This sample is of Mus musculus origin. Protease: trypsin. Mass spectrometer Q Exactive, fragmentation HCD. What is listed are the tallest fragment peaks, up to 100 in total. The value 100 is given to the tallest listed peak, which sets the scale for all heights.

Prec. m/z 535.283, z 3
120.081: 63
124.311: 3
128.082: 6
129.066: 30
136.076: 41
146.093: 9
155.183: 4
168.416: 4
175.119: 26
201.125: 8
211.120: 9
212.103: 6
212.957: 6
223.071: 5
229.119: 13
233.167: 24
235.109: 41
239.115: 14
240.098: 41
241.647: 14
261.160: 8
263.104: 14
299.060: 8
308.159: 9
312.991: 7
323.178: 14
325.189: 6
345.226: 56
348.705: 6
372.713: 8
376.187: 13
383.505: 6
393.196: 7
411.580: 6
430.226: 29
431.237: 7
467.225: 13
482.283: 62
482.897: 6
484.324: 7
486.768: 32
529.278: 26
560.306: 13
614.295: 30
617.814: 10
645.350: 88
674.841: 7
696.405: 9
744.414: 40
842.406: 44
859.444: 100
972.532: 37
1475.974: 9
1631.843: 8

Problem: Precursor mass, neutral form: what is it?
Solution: Neutral mass: 1602.827 Da; formula: (m/z − 1.00728) × 3.

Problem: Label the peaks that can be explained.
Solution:
- y1+ +R, 175.119
- y3+ +GL, 345.226
- y4+ +H, 482.283
- y4++, 241.647
- y5+ +Y, 645.350
- y5++, 323.178
- y6+ +V, 744.414
- y6++, 372.713
- y7+ +D, 859.444
- y7++, 430.226
- y8+ +L, 972.532
- y8++, 486.768
- y9++ +F, 560.306
- y10++ +D, 617.814
- b2-H2O+, 239.115
- b2-NH3+, 240.098
- b4-H2O+, 467.225
- b5-H2O+, 614.295
- b7-H2O+, 842.406
- precursor-H2O+++, 529.278
- internal ID-CO, 201.125
- internal ID, 229.119
- internal FL-CO, 233.167
- internal DF-CO, 235.109
- internal FL, 261.160
- internal DF, 263.104
- internal IDF, 376.187
- immonium F, 120.081
- immonium Y, 136.076

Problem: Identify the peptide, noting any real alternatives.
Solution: {"QQIDFLDVYHGLR": "very high"}